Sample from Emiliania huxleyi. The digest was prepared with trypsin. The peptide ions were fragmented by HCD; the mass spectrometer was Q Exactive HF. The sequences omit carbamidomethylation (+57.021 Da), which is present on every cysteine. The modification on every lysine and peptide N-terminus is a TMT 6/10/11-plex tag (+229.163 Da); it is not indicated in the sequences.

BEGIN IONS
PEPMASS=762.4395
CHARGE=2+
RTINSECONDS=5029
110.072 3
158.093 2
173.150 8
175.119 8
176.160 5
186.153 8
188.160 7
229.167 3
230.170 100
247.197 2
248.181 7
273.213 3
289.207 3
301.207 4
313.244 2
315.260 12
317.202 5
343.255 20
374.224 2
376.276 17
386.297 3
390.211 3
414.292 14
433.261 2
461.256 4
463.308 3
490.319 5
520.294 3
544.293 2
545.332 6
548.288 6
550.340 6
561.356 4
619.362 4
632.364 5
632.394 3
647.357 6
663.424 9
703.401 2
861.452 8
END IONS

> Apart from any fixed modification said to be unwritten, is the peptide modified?
The answer is no.

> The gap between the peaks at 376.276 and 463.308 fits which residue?
The gap is 87.032, which matches serine (S), residue mass 87.032.

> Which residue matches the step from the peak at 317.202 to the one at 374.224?
For a gap of 57.022, the match is glycine (G), with residue mass 57.021.

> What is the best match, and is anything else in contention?
SGSSVVDISSK (prob. 99%)

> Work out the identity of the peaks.
y1+: 376.276
y2+: 463.308
y3+: 550.340
y4+: 663.424
b1+: 317.202
b2+: 374.224
b3+: 461.256
b4+: 548.288
b5+: 647.357
b7+: 861.452
a1+: 289.207
a3+: 433.261
a4+: 520.294
a5+: 619.362
whole tag: 230.170

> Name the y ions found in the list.
y1, y2, y3 and y4.